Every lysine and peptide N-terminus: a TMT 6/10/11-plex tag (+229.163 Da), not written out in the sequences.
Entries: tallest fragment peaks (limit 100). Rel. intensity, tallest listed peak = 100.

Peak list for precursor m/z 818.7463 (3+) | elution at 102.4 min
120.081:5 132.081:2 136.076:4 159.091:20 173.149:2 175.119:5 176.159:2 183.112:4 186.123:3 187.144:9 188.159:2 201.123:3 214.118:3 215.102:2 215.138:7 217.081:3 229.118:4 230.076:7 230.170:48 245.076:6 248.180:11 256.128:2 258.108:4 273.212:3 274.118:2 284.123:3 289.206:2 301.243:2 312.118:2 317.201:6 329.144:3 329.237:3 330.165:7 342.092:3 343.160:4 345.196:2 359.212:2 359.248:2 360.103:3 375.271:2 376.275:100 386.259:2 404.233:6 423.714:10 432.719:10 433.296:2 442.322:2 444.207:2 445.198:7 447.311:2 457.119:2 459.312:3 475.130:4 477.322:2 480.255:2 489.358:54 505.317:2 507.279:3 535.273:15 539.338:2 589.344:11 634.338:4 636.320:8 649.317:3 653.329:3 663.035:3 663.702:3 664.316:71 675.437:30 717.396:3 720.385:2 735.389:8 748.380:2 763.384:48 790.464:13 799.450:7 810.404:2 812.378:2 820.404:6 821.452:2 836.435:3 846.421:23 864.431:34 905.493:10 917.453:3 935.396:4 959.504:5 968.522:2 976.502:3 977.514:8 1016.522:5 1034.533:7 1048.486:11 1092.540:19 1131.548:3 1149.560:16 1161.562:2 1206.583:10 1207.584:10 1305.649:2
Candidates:
- SSMEVTLDNVDEDDWIK (prob. 90%)
Backbone bonds with an ion: 16 of 16 | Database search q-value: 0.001 | Precursor neutral mass: 2453.217 Da | Residues the ladder does not order: none
What each peak is: 159.091 = imm(W) | 183.112 = internal VT-H2O | 186.123 = internal NV-CO | 187.144 = internal TL-CO | 201.123 = internal VT | 214.118 = internal NV | 215.102 = internal VD | 215.138 = internal TL | 217.081 = internal DE-CO | 229.118 = internal EV | 230.076 = internal DN | 230.170 = intact tag | 245.076 = internal DE | 289.206 = a1 | 317.201 = b1 | 329.144 = internal DNV | 330.165 = internal EVT | 342.092 = internal DED-H2O | 343.160 = internal LDN | 359.248 = y1-NH3 | 360.103 = internal DED | 376.275 = y1 | 404.233 = b2 | 444.207 = internal TLDN | 475.130 = internal DEDD | 489.358 = y2 | 507.279 = a3 | 535.273 = b3 | 636.320 = a4 | 664.316 = b4 | 675.437 = y3 | 735.389 = a5 | 763.384 = b5 | 790.464 = y4 | 836.435 = a6 | 846.421 = y12 2+ | 864.431 = b6 | 905.493 = y5 | 959.504 = b7-H2O | 977.514 = b7 | 1016.522 = y6-H2O | 1034.533 = y6 | 1092.540 = b8 | 1131.548 = y7-H2O | 1149.560 = y7 | 1206.583 = b9 | 1207.584 = b9 iso1 | 1305.649 = b10

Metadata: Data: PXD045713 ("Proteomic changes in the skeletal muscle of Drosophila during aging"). The sample was taken from Drosophila melanogaster. Recorded for this sample: run type: fraction series; strain: w1118; material: thorax (skeletal muscle), male; mixed conditions: age 1 week and 8 weeks; fraction: 3. Digestion: trypsin. Which instrument and fragmentation? Orbitrap Fusion and HCD.